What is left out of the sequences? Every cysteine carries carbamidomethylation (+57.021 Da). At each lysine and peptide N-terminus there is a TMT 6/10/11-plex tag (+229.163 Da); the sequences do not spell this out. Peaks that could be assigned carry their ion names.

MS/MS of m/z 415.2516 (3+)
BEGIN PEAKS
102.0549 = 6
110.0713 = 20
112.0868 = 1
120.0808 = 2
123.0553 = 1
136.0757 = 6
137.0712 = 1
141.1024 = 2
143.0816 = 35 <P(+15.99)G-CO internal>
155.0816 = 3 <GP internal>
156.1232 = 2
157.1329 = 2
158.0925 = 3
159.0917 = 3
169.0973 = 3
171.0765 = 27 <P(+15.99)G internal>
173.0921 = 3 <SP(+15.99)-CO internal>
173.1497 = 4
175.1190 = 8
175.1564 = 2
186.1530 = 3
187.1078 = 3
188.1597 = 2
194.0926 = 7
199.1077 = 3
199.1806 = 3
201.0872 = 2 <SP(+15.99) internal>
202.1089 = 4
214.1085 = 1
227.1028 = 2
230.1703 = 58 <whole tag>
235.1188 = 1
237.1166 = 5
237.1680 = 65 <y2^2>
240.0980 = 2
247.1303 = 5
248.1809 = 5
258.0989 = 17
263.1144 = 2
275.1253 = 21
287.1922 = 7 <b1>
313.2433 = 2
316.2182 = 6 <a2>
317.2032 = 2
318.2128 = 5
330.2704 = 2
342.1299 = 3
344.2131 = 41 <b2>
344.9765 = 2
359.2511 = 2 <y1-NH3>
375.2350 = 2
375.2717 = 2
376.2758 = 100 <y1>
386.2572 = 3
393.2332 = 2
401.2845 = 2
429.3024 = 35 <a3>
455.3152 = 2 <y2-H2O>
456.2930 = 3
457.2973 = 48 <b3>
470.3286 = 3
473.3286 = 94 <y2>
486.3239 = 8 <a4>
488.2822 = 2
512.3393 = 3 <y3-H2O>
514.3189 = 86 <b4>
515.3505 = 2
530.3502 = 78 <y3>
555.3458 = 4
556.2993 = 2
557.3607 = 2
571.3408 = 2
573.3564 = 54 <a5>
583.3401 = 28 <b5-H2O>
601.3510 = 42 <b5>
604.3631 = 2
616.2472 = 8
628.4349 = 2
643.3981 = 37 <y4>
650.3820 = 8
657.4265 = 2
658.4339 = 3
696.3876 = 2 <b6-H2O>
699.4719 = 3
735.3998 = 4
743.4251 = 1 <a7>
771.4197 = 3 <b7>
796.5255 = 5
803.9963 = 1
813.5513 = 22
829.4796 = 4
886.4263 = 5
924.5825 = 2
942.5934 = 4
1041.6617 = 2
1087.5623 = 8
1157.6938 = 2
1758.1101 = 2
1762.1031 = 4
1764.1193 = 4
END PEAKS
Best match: GGLGSP(+15.99)GPK [0.90]
Theoretical neutral mass: 1242.7338 Da
Precursor mass error: -0.7 ppm
Share of listed intensity explained: 75%
Protein: Collagen alpha-1(III) chain (COL3A1, P02461)
Protein's organism: Homo sapiens
Stretches of unproven order: none

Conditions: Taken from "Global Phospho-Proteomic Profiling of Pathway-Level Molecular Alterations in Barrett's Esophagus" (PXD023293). Taxon: Homo sapiens. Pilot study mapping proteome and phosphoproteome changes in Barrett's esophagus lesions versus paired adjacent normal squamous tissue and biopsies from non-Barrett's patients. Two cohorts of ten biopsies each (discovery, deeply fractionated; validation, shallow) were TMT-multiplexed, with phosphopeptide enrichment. Conditions of this sample: material: esophageal biopsy; multiplexed: Barrett's esophagus, paired adjacent normal and non-Barrett's control biopsies. Cleavage enzyme: trypsin. Which instrument? Q Exactive HF-X. Multiply charged fragments may be listed at their singly charged m/z, since the data were charge-deconvoluted.